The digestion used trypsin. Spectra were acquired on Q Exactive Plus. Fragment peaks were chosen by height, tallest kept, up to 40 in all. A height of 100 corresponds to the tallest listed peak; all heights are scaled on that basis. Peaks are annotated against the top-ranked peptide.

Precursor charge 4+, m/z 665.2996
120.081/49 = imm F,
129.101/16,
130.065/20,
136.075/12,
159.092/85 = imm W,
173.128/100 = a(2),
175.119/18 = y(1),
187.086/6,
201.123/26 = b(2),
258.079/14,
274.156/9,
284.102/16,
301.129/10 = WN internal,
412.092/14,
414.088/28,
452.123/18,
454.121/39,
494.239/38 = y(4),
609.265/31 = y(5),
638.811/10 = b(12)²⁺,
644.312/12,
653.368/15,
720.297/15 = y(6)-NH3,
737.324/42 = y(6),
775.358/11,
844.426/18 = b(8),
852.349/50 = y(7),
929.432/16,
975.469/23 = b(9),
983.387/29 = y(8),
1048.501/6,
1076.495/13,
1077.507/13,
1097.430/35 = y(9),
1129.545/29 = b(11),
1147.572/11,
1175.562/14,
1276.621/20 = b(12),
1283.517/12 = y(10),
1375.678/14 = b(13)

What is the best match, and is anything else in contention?
TVAGPRFDMPGFVWNMDQDSTMR
Assignment confidence: secure

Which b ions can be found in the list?
b2, b8, b9, b11, b12 and b13.

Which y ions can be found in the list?
y1, y4, y5, y6, y7, y8, y9 and y10.

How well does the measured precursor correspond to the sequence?
Expected m/z 665.3029; deviation -5.0 ppm.